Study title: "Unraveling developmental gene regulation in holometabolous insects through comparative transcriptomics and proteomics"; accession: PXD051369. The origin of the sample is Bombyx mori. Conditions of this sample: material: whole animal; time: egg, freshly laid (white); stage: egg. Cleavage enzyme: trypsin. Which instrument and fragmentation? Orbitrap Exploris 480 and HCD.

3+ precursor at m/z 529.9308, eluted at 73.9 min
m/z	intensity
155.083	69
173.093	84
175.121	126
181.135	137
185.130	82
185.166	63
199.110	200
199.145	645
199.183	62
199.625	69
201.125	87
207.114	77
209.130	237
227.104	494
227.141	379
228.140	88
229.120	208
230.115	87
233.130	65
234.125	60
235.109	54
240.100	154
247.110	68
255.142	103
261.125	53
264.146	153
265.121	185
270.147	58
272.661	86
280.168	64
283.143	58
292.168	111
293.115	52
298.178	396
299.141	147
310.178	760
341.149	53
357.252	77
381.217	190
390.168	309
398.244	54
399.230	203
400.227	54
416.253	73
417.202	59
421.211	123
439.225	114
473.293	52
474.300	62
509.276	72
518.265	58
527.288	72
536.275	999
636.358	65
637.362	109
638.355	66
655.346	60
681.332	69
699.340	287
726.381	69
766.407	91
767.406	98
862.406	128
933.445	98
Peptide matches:
* (ac)-ALATQQAYYPEYK [highly likely, 85%]
Mods: acetylation on the N-terminus; Elemental formula: C74H106N16O23; Theoretical neutral mass: 1586.7617 Da; Cleavages seen: 10 of 12; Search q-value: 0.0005; Neutral mass: 1586.771 Da
Fragment annotation: {"AT-H2O internal": 155.08, "AT internal": 173.09, "LA internal": 185.13, "PE-CO internal": 199.11, "a(2)": 199.15, "AY-CO internal": 207.11, "b(2)-H2O": 209.13, "PE internal": 227.10, "b(2)": 227.14, "TQ internal": 230.12, "YP-CO internal": 233.13, "AY internal": 235.11, "YP internal": 261.13, "EY-CO internal": 265.12, "b(3)-H2O": 280.17, "y(2)-H2O": 292.17, "EY internal": 293.12, "b(3)": 298.18, "y(2)": 310.18, "b(4)-H2O": 381.22, "YPE internal": 390.17, "b(4)": 399.23, "y(3)-H2O": 421.21, "y(3)": 439.23, "b(5)-H2O": 509.28, "y(4)-H2O": 518.27, "b(5)": 527.29, "y(4)": 536.28, "b(6)": 655.35, "y(11) 2+": 681.33, "y(5)": 699.34, "b(7)": 726.38, "y(6)": 862.41, "y(7)": 933.45}